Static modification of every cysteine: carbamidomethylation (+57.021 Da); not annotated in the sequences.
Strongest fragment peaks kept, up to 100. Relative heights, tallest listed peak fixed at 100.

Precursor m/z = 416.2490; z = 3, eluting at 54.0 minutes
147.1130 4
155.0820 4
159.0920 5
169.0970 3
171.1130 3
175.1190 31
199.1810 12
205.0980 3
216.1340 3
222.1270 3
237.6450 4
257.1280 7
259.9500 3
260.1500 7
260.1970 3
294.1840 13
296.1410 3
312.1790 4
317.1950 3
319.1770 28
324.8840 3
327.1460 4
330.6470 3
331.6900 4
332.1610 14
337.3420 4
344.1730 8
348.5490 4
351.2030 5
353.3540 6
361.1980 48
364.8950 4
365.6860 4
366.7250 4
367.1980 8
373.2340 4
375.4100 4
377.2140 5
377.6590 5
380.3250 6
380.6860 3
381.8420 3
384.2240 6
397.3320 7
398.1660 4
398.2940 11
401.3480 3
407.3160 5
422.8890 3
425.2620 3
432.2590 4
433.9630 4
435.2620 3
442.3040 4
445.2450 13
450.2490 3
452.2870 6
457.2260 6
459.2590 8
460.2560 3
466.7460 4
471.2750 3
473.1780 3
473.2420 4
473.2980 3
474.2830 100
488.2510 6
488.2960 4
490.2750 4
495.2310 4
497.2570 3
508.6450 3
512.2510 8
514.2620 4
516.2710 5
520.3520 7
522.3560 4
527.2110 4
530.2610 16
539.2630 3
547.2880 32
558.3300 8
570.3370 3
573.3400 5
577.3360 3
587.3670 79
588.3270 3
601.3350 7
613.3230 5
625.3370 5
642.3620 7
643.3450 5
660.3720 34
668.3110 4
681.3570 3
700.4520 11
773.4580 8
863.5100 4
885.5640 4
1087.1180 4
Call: SKPAYLLLWR (0.99)
Modifications: none
Molecular formula: C61H95N15O13
Error: +1.4 ppm
Bonds covered: 7 of 9
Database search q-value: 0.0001
Taxon: Toxoplasma gondii
Precursor neutral mass: 1245.725 Da
Labelled peaks:
mz,ion
159.0920,immonium W
169.0970,internal PA
175.1190,y1
216.1340,b2
237.6450,y3++
294.1840,y4++
332.1610,internal PAY
344.1730,y2-NH3
361.1980,y2
367.1980,b4-NH3
384.2240,b4
432.2590,y6++
435.2620,b8-NH3++
445.2450,internal PAYL
460.2560,internal KPAY
474.2830,y3
530.2610,b5-NH3
547.2880,b5
558.3300,internal PAYLL
570.3370,y4-NH3
587.3670,y4
642.3620,b6-H2O
643.3450,b6-NH3
660.3720,b6
700.4520,y5
773.4580,b7
863.5100,y6

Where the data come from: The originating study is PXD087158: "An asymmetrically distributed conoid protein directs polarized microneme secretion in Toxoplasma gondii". Species sampled: Toxoplasma gondii ME49. Sample details: extract: streptavidin enrichment of biotinylated proteins, in-gel tryptic digest. Proteins were proteolysed with trypsin.